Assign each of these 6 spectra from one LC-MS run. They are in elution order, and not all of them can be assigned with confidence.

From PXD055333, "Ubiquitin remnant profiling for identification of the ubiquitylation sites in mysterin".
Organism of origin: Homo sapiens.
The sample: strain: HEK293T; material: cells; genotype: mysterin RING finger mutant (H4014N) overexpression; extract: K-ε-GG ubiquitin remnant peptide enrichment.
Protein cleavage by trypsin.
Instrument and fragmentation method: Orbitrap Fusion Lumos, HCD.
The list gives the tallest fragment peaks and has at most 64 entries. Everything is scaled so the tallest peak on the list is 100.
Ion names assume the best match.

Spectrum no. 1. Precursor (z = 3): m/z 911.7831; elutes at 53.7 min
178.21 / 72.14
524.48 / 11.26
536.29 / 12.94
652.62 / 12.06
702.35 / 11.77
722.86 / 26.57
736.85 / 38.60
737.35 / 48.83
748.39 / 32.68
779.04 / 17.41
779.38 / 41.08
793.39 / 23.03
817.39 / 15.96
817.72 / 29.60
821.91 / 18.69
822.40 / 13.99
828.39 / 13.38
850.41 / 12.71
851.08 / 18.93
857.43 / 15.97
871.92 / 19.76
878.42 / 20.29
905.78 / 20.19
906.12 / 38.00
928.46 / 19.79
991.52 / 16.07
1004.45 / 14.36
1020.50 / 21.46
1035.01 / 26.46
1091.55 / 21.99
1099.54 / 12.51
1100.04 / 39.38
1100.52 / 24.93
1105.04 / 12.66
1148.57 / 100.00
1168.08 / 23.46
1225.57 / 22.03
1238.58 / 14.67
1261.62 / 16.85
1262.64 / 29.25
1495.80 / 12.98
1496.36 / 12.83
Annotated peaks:
- 536.29: b5
- 736.85: b13++
- 737.35: b13++ isotope
- 748.39: y13++
- 779.38: b7
- 793.39: b14++
- 817.39: y21+++
- 817.72: y21+++ isotope
- 821.91: b15++
- 828.39: y14++
- 850.41: y22+++
- 857.43: b16++
- 871.92: y15++
- 878.42: b8
- 905.78: precursor-H2O+++
- 906.12: precursor-NH3+++
- 928.46: y16++
- 991.52: b9
- 1020.50: y8
- 1035.01: y18++
- 1091.55: y9
- 1099.54: y19++
- 1148.57: y10
- 1168.08: y20++
- 1225.57: y21++
- 1238.58: b11
Peptide candidates:
1. ALVDHENVISC[+57.0215]PHLGASTK[+114.0429]EAQSR	confident

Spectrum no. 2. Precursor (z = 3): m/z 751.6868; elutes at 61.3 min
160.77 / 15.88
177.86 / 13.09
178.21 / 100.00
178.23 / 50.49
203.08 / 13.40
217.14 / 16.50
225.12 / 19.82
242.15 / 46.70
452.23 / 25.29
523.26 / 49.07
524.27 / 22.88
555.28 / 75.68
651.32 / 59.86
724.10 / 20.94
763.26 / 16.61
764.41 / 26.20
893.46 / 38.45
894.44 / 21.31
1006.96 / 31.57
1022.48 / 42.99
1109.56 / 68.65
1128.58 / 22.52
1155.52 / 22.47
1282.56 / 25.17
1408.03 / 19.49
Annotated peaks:
- 225.12: b2-NH3
- 242.15: b2
- 452.23: y3
- 523.26: y4
- 651.32: y5
- 764.41: y6
- 1022.48: y8
- 1282.56: y10
Peptide candidates:
1. LQATGEK[+114.0429]EEMEELQAYNR	fairly confident

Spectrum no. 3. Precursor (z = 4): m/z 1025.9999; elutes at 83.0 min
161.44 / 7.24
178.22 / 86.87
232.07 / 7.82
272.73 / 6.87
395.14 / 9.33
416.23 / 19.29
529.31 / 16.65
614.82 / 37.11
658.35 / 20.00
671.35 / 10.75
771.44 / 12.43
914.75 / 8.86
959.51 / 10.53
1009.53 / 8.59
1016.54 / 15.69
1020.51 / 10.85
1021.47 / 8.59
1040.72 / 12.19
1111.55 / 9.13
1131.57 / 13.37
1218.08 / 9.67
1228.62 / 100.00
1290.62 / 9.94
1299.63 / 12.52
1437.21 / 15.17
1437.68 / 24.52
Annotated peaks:
- 232.07: b2
- 395.14: b3
- 416.23: y4
- 529.31: y5
- 614.82: y12++
- 658.35: y6
- 671.35: y13++
- 771.44: y7
- 959.51: y9
- 1016.54: y10
- 1131.57: y11
- 1228.62: y12
- 1290.62: b11
- 1437.21: b23++
Peptide candidates:
1. AC[+57.0215]YLSINPQKDETLETEK[+114.0429]AQYYLPDGSTIEIGPSR	leaning
2. AC[+57.0215]YLSINPQK[+114.0429]DETLETEKAQYYLPDGSTIEIGPSR	doubtful

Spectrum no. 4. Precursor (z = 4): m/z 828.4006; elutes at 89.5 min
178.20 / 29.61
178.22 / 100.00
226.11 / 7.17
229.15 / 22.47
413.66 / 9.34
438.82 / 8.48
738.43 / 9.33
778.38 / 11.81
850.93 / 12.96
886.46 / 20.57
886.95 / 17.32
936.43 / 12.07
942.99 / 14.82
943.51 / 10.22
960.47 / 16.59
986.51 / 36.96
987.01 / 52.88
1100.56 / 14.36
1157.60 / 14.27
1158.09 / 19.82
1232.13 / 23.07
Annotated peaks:
- 778.38: y11-NH3++
- 850.93: y12++
- 886.46: y13++
- 942.99: y14++
- 960.47: y7
- 986.51: y15++
- 987.01: y15++ isotope
- 1157.60: y18++
Peptide candidates:
1. ASIDAYDNFDNISLAQQLEK[+114.0429]HQLMEFR	tentative

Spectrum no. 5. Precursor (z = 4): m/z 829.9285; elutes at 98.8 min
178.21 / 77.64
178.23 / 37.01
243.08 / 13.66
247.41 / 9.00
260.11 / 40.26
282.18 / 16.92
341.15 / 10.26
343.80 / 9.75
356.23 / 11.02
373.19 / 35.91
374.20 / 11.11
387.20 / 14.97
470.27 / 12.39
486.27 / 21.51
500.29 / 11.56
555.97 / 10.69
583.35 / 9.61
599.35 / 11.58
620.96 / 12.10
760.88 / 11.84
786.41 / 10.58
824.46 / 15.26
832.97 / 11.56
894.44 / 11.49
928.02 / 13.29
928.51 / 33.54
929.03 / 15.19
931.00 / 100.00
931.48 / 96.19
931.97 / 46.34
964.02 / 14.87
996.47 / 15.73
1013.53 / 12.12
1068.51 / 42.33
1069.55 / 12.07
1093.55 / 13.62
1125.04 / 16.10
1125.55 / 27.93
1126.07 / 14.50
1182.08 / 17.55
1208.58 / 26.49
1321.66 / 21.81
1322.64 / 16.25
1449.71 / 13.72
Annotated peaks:
- 260.11: b2
- 341.15: int(PEN)
- 373.19: b3
- 374.20: y6-NH3++
- 387.20: int(C[+57.0215]LL)
- 470.27: int(INK[+114.0429])
- 486.27: b4
- 583.35: int(LINK[+114.0429])
- 599.35: b5
- 620.96: y16+++
- 760.88: y13++
- 996.47: y17++
- 1068.51: y19++
- 1093.55: y9
- 1125.04: y20++
- 1125.55: y20++ isotope
- 1208.58: y10
- 1321.66: y11
- 1449.71: y12
Peptide candidates:
1. VC[+57.0215]LLINK[+114.0429]LLGSMPENAQIDDDVFDKINK	fairly confident

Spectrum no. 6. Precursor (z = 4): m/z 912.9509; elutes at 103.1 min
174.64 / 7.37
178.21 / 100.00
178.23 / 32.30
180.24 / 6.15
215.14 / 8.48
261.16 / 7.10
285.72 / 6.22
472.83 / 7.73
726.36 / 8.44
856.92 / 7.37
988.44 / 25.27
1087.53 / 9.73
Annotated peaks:
- 215.14: a2
- 726.36: y6
- 988.44: y8
- 1087.53: y9
Peptide candidates:
1. EIYNEK[+114.0429]ELLQGKLDLLSDTNMVDFAMDVYK	doubtful
2. EIYNEKELLQGK[+114.0429]LDLLSDTNMVDFAMDVYK	doubtful